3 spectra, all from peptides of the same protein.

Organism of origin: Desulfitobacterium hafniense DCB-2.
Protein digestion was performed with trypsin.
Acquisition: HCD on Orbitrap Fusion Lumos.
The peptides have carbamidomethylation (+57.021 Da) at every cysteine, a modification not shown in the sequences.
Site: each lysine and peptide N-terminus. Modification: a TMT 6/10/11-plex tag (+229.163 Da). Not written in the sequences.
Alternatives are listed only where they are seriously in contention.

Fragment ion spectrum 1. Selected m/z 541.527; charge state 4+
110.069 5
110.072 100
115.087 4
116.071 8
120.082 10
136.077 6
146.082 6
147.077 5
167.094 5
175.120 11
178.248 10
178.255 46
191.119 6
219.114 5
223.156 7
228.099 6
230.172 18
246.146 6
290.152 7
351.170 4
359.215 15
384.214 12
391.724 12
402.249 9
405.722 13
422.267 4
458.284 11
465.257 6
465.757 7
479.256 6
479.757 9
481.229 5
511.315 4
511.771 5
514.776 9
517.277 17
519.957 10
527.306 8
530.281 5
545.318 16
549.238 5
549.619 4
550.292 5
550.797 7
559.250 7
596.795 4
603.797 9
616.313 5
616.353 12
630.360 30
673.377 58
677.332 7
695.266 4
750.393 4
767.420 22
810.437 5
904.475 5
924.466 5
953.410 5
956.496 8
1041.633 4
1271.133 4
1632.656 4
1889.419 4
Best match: EVSAGHFAACHHLDRVQ [very high, 99%]
Matched peaks:
immonium H: 110.07
immonium F: 120.08
y1: 147.08
int. FA-CO: 191.12
int. FA: 219.11
cleaved tag: 230.17
y2: 246.15
int. FAA: 290.15
b1: 359.22
y6²⁺: 384.21
y3: 402.25
b6²⁺: 405.72
b2: 458.28
b7²⁺: 479.26
b8²⁺: 514.78
y4: 517.28
b3-H2O: 527.31
b3: 545.32
b9²⁺: 550.29
y10²⁺: 603.80
b4: 616.35
y5: 630.36
b5: 673.38
y11²⁺: 677.33
y6-NH3: 750.39
y6: 767.42
b6: 810.44
y7: 904.48

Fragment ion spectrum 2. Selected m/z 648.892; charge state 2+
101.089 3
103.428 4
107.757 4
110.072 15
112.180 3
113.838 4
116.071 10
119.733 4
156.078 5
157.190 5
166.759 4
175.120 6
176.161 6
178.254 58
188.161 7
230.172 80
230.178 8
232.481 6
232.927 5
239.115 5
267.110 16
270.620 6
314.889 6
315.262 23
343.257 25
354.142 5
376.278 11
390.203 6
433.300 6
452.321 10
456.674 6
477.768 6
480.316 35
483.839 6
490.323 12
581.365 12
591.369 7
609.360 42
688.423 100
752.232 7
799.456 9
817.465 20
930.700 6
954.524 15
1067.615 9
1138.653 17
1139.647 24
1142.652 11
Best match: LHEPTGGK [very high, 99%]
Matched peaks:
immonium H: 110.07
cleaved tag: 230.17
int. HE-CO: 239.12
int. HE: 267.11
a1: 315.26
b1: 343.26
y1: 376.28
y2: 433.30
a2: 452.32
y7²⁺: 477.77
b2: 480.32
y3: 490.32
a3: 581.37
y4: 591.37
b3: 609.36
y5: 688.42
y6-H2O: 799.46
y6: 817.47
y7: 954.52

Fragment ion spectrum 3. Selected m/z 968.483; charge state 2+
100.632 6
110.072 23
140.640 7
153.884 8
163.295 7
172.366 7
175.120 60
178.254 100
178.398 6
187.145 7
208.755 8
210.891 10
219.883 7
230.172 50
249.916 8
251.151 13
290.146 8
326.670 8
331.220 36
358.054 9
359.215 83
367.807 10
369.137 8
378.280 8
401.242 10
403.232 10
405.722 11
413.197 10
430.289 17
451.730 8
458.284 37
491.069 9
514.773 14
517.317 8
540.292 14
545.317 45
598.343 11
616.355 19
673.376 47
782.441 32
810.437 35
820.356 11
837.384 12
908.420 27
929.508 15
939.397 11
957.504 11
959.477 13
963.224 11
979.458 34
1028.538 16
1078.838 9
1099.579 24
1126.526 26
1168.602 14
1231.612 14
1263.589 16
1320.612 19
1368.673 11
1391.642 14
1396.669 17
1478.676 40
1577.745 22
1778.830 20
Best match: EVSAGHFAACHHLDR [very high, 99%]
Matched peaks:
immonium H: 110.07
y1: 175.12
cleaved tag: 230.17
int. HL: 251.15
y2: 290.15
a1: 331.22
b1: 359.22
int. ACH: 369.14
y3: 403.23
int. AGHF: 413.20
a2: 430.29
b2: 458.28
b8²⁺: 514.77
a3: 517.32
y4: 540.29
b3: 545.32
b4-H2O: 598.34
b4: 616.36
b5: 673.38
a6: 782.44
b6: 810.44
y6-NH3: 820.36
y6: 837.38
y7: 908.42
a7: 929.51
b7: 957.50
prec-H2O²⁺: 959.48
y8: 979.46
b8: 1028.54
b9: 1099.58
y9: 1126.53
y10: 1263.59
y11: 1320.61
a11: 1368.67
y12: 1391.64
b11: 1396.67
y13: 1478.68
y14: 1577.75

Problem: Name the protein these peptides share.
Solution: Oligopeptide/dipeptide ABC transporter, ATPase subunit (Dhaf_3017, B8FZX9).

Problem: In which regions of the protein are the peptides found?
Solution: LHEPTGGK (66-73), EVSAGHFAACHHLDR (310-324), EVSAGHFAACHHLDRVQ (310-326).

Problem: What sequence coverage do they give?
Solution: They cover 8% of the protein, 25 of its 326 residues.